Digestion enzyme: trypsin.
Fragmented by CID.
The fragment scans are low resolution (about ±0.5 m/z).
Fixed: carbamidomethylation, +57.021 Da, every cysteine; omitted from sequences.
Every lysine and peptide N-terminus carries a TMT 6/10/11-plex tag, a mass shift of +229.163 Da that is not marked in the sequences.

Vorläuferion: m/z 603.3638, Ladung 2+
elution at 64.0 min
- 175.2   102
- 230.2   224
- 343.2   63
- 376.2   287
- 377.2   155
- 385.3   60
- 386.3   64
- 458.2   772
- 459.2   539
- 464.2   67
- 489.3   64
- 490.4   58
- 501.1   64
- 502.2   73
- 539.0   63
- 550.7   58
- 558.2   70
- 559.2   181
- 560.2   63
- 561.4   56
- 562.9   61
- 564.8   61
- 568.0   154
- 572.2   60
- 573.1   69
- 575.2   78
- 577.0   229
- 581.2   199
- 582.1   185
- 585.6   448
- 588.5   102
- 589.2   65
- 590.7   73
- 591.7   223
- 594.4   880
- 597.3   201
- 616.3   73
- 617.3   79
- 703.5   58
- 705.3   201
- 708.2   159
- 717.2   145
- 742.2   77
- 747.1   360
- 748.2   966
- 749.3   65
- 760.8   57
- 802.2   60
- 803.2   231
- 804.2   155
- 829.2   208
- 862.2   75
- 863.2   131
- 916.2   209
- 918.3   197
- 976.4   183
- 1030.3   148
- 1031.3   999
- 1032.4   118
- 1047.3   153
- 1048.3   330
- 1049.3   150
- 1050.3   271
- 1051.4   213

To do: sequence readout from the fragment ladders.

The precursor, m/z 603.3638 with charge state 2+, has neutral mass 1204.713 Da.

y series read C-terminus first; origin at water plus a proton (19.018):
y ion 501.1: +482.1 = a gap, not read here
y ion 742.2: +241.1 = a gap, perhaps L/I + Q
y ion 829.2: +87.0 = S
Final y -> MH+: 376.5 = F with the terminal +229.16

b series, N-terminal end first, starting from the mass of a proton (1.007):
b2 464.2: +463.2 = a gap, perhaps A + Y, or F + S, or H + P, or M(+15.99) + S, after taking off the terminal +229.16
b3 577.0: +112.8 = L/I
b4 705.3: +128.3 = Q
b6 918.3: +213.0 = a gap, perhaps G + R, or N + V
b7 1031.3: +113.0 = L/I
Subtract the last b ion from the whole peptide (MH+, less water): 156.4 = R

Together the steps give FSLQ(213.0 Da)LR, with each open stretch written as its mass. Any L could be I.

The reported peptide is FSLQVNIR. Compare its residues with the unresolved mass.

213.0 Da is VN, whose residues add up to 213.111.
Whole peptide: calculated 1204.713 Da, measured 1204.713.

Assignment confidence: 99%
Ions assigned: 464.2 -> b2, 501.1 -> y4, 559.2 -> b3-H2O, 560.2 -> b3-H2O+i, 577.0 -> b3, 594.4 -> parent-H2O²⁺, 705.3 -> b4, 742.2 -> y6, 829.2 -> y7, 918.3 -> b6, 1031.3 -> b7, 1032.4 -> b7+i